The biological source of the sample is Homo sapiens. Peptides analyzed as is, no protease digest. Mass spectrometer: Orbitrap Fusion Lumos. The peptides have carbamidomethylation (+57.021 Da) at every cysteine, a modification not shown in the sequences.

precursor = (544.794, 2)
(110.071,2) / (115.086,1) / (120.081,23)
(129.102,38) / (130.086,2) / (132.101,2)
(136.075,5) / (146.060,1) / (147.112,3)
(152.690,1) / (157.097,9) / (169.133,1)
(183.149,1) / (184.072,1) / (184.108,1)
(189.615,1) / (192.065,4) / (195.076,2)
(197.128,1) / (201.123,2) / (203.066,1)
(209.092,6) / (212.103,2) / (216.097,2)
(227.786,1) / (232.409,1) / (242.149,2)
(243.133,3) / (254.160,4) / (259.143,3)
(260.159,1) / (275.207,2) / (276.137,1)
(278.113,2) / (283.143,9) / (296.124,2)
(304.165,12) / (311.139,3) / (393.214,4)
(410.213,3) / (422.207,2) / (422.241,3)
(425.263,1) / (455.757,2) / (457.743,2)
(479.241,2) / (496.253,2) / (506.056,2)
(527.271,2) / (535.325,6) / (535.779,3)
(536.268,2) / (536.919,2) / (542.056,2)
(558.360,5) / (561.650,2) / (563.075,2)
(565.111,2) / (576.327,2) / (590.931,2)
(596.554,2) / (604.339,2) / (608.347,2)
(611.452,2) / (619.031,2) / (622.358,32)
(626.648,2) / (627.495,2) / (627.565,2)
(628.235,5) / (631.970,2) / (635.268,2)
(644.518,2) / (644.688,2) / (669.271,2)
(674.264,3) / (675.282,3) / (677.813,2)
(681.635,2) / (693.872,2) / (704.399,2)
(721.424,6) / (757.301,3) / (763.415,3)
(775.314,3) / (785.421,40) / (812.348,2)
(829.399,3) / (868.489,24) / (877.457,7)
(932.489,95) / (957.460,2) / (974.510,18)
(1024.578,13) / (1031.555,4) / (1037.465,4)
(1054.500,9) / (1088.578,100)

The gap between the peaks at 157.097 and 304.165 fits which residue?
The difference is 147.068, which corresponds to phenylalanine (F), residue mass 147.068.

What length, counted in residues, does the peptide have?
Residues: 9.

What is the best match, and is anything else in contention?
GVFYSIM[+15.9949]KK 0.99

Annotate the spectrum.
mz,ion
120.081,Imm-F
129.102,a2+
130.086,y1-NH3+
136.075,Imm-Y
147.112,y1+
157.097,b2+
201.123,int. SI
275.207,y2+
276.137,int. M[+15.9949]K
283.143,int. FY-CO
304.165,b3+
311.139,int. FY
393.214,y6++
422.241,y3+
457.743,y7-H2O++
535.325,y4+
558.360,y5-CH4SO+
622.358,y5+
721.424,y6-CH4SO+
785.421,y6+
868.489,y7-CH4SO+
932.489,y7+
1031.555,y8+
1088.578,p+

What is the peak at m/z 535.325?
Peak m/z 535.325 -> y4+: the last 4 residues (IMKK), charge 1+.

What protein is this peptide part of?
Deubiquitinating protein VCPIP1 (VCPIP1, Q96JH7), residues 922 to 930.

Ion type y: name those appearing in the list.
y1, y2, y3, y4, y5, y6, y7 and y8.

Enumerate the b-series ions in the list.
b2 and b3.